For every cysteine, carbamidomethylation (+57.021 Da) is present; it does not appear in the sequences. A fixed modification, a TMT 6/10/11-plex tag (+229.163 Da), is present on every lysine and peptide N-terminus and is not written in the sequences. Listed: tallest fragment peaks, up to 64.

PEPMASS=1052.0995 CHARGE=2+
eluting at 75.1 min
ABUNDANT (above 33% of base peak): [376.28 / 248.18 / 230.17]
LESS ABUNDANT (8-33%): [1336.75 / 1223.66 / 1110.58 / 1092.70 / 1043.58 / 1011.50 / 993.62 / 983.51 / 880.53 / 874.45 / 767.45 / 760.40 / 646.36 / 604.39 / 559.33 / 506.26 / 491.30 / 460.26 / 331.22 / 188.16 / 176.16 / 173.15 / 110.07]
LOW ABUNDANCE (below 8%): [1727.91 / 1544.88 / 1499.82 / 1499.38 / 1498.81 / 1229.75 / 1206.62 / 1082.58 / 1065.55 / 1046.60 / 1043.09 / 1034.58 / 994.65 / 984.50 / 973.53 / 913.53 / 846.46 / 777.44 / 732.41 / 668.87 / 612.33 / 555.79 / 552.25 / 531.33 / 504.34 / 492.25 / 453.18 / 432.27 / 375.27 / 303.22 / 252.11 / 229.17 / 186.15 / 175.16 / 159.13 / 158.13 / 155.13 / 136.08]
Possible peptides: {"TEVSNNHVLIYLDK": 0.99}
Mods: only the fixed ones
Monoisotopic mass: 2102.1777 Da
Backbone bonds with an ion: 13 of 13
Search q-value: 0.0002
Protein: Alpha-2-macroglobulin (A2M, Q7SIH1)
Species: Bos taurus
Measured neutral mass: 2102.184 Da
Peaks accounted for:
y(1): 376.28
y(2): 491.30
y(3): 604.39
y(4): 767.45
y(5): 880.53
y(6): 993.62
y(8): 1229.75
b(1): 331.22
b(2): 460.26
b(3): 559.33
b(4): 646.36
b(5): 760.40
b(6): 874.45
b(7): 1011.50
b(7)^2+: 506.26
b(8): 1110.58
b(8)^2+: 555.79
b(9): 1223.66
b(9)^2+: 612.33
b(10): 1336.75
b(10)^2+: 668.87
b(13): 1727.91
b(9)-17: 1206.62
a(1): 303.22
a(2): 432.27
a(3): 531.33
a(5): 732.41
a(6): 846.46
a(7): 983.51
a(8): 1082.58
precursor-18^2+: 1043.09
precursor-17^2+: 1043.58
internal NH: 252.11
internal SNNH: 453.18
immonium H: 110.07
immonium Y: 136.08
tag ion: 230.17

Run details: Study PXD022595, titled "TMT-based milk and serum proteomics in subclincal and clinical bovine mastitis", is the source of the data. This one is from Bos taurus. Conditions of this sample: material: serum. The protein sample was treated with trypsin for digestion. Mass spectrometer: Q Exactive.